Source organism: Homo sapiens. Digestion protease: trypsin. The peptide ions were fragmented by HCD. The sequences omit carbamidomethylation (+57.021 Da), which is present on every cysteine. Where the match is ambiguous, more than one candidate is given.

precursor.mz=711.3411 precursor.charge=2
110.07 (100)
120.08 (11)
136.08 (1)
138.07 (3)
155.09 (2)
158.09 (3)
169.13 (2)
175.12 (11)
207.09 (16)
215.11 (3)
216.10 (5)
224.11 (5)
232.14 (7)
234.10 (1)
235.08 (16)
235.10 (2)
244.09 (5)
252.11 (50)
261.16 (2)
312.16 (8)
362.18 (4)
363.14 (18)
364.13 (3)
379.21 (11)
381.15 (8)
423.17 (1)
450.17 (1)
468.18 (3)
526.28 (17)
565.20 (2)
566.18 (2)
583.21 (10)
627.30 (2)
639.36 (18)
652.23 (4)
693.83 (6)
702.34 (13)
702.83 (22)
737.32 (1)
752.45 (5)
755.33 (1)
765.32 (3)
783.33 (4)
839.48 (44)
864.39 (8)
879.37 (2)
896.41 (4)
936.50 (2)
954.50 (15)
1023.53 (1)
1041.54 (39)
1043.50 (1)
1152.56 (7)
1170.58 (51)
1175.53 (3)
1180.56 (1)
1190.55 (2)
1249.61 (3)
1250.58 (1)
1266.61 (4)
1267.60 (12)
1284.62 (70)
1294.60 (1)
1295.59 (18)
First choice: HNESN(deam)SILFFGR
Reliability: 99%
Formula: C63H92N18O20; Calculated monoisotopic mass: 1420.6735 Da; Intensity explained: 88%; Backbone bonds with an ion: 11 of 11; Observed mass: 1420.668 Da; Order not fixed by the main ion series: none
Annotated peaks: 175.12 is y1; 232.14 is y2; 379.21 is y3; 526.28 is y4; 639.36 is y5; 752.45 is y6; 839.48 is y7; 954.50 is y8; 1041.54 is y9; 1170.58 is y10; 1284.62 is y11; 252.11 is b2; 381.15 is b3; 468.18 is b4; 583.21 is b5; 783.33 is b7; 896.41 is b8; 1190.55 is b10; 158.09 is y1-NH3; 215.11 is y2-NH3; 362.18 is y3-NH3; 936.50 is y8-H2O; 1023.53 is y9-H2O; 1152.56 is y10-H2O; 1266.61 is y11-H2O; 1267.60 is y11-NH3; 234.10 is b2-H2O; 235.08 is b2-NH3; 363.14 is b3-H2O; 364.13 is b3-NH3; 450.17 is b4-H2O; 565.20 is b5-H2O; 566.18 is b5-NH3; 652.23 is b6-H2O; 765.32 is b7-H2O; 224.11 is a2; 755.33 is a7; 702.34 is precursor-H2O^2; 702.83 is precursor-NH3^2; 216.10 is int(NE-CO); 244.09 is int(NE); 261.16 is int(LF); 110.07 is imm(H); 120.08 is imm(F)